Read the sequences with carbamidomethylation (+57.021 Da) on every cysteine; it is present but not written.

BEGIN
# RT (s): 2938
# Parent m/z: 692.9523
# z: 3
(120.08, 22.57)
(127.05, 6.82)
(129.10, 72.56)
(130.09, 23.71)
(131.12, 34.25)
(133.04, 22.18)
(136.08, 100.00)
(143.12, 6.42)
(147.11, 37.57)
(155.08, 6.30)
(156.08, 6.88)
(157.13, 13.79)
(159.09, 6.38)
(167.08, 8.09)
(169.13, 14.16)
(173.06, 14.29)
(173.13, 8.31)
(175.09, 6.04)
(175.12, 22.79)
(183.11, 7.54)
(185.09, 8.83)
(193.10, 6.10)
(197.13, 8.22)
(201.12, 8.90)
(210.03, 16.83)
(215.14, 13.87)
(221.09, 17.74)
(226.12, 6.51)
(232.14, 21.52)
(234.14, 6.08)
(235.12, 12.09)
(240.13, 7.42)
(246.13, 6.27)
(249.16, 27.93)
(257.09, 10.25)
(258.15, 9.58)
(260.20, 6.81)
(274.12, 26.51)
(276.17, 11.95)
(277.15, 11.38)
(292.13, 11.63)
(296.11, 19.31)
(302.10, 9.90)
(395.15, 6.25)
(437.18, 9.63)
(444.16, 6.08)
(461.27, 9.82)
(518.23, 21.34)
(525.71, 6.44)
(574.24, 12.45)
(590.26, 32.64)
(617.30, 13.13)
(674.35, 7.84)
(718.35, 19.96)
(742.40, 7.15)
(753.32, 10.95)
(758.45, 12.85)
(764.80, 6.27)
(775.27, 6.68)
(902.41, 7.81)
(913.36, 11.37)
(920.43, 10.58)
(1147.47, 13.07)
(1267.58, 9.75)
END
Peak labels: [(147.11, "y1 +K"), (590.26, "y5"), (753.32, "y6 +Y"), (913.36, "y7 +C"), (525.71, "y8++ +H"), (1147.47, "y9 +P"), (574.24, "y9++"), (274.12, "b2 +LC"), (437.18, "b3 +Y"), (129.10, "y1-H2O"), (130.09, "y1-NH3"), (258.15, "y2-H2O"), (246.13, "a2"), (395.15, "internal CPH"), (444.16, "internal PGCE"), (133.04, "immonium C(cam)"), (136.08, "immonium Y")]
Peptide call: LCYIYGCPHCYPGCEK
Est. probability: 99%
Other possibilities: none close
Mods: only the fixed ones; Calculated monoisotopic mass: 2075.8362 Da; Precursor error: -0.5 ppm; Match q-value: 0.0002; Source protein: Uncharacterized protein (TDE_0199, Q73R92); Position in protein: 109-124; Residues the ladder does not order: L1-C2, I4-C7, P12-E15

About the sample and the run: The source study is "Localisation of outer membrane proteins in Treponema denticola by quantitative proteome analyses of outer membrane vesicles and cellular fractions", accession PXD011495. The sample derives from Treponema denticola ATCC 35405. Experimental condition: strain: ATCC 35405. The proteins had been digested by trypsin. Note that the instrument was Q Exactive.